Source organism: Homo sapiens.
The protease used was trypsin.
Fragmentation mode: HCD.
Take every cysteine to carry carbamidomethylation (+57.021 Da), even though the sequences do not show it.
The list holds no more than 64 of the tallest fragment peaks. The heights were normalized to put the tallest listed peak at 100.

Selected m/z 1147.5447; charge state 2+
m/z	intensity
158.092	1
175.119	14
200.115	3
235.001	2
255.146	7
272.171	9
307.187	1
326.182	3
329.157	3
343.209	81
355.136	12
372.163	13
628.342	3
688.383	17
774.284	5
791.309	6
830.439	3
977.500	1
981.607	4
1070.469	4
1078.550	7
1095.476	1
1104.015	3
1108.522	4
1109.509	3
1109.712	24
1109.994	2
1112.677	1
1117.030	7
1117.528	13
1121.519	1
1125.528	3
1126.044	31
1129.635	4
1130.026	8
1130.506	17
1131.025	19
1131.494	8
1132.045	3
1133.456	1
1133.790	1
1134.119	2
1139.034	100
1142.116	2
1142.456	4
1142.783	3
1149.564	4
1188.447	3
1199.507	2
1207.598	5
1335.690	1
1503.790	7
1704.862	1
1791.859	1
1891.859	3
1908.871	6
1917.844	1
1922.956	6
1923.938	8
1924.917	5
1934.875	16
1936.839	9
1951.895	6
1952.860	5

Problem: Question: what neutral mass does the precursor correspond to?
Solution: 2293.075 Da, found by subtracting 1.00728 from the m/z and multiplying the difference by 2.

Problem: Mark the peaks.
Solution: y1 = 175.119 | y2 = 272.171 | y3 = 343.209 | y6 = 628.342 | y8 = 830.439 | y9 = 977.500 | y10 = 1078.550 | y11 = 1207.598 | y12 = 1335.690 | y14 = 1503.790 | y16 = 1704.862 | y18 = 1922.956 | b1 = 200.115 | b3 = 372.163 | b7 = 791.309 | b18 = 1951.895 | y1-NH3 = 158.092 | y2-NH3 = 255.146 | y3-NH3 = 326.182 | b3-NH3 = 355.136 | b7-NH3 = 774.284 | b10-NH3 = 1070.469 | b11-NH3 = 1199.507 | b18-NH3 = 1934.875 | prec-NH3²⁺ = 1139.034

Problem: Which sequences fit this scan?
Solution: (carb)-RGDMSSNPAKETFTTGLDAPR
Match probability: 99%

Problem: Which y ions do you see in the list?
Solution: y1, y2, y3, y6, y8, y9, y10, y11, y12, y14, y16 and y18.

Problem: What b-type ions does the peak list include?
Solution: b1, b3, b7 and b18.

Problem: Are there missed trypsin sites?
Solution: 2 (after R1 and K10).

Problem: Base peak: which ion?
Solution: Identity of m/z 1139.034: prec-NH3²⁺ - the whole peptide after loss of ammonia.